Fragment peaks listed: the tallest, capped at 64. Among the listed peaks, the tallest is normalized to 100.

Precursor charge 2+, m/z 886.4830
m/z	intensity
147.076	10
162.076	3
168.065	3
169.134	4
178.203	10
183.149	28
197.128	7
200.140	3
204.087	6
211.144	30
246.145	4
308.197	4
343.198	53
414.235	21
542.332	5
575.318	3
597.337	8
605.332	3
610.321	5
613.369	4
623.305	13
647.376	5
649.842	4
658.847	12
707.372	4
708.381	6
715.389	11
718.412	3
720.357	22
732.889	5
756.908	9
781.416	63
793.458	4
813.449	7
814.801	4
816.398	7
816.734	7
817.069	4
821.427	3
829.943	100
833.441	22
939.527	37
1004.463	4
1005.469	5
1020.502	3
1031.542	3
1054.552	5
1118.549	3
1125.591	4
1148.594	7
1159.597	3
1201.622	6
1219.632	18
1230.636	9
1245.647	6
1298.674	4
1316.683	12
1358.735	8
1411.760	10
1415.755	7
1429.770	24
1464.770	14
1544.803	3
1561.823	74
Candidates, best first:
1. IPPPELADPTQAKAPVQ | high
Modifications: none | Precursor error: -0.1 ppm | Share of listed intensity explained: 76% | Backbone bonds with an ion: 13 of 16 | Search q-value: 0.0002 | Protein match: Dienelactone hydrolase domain-containing protein (LOC112292979, A0A2K1J7B0)
Fragment assignments: 829.943 -> y(16)^2 | 1561.823 -> y(15) | 781.416 -> y(15)^2 | 343.198 -> y(3) | 939.527 -> y(9) | 211.144 -> b(2) | 183.149 -> a(2) | 1429.770 -> b(14) | 833.441 -> b(8) | 414.235 -> y(4) | 1464.770 -> y(14) | 623.305 -> internal PPELAD | 715.389 -> b(14)^2 | 1411.760 -> b(14)-H2O | 147.076 -> y(1) | 1230.636 -> b(12) | 597.337 -> internal PTQAKA | 1358.735 -> b(13) | 197.128 -> internal PV | 813.449 -> b(16)^2 | 542.332 -> y(5) | 1054.552 -> y(10) | 647.376 -> b(6) | 732.889 -> y(14)^2 | 246.145 -> y(2) | 1125.591 -> y(11) | 308.197 -> b(3) | 613.369 -> y(6) | 169.134 -> internal PV-CO | 1544.803 -> y(15)-NH3 | 1031.542 -> b(10) | 200.140 -> internal AK | 1159.597 -> b(11) | 821.427 -> y(16)-NH3^2 | 718.412 -> b(7) | 605.332 -> internal PPPELA

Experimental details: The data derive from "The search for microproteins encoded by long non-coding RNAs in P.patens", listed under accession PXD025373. The sample was obtained from Physcomitrium patens. Digestion protocol: none (no protease). The measurements used Q Exactive HF as the mass spectrometer and HCD for fragmentation.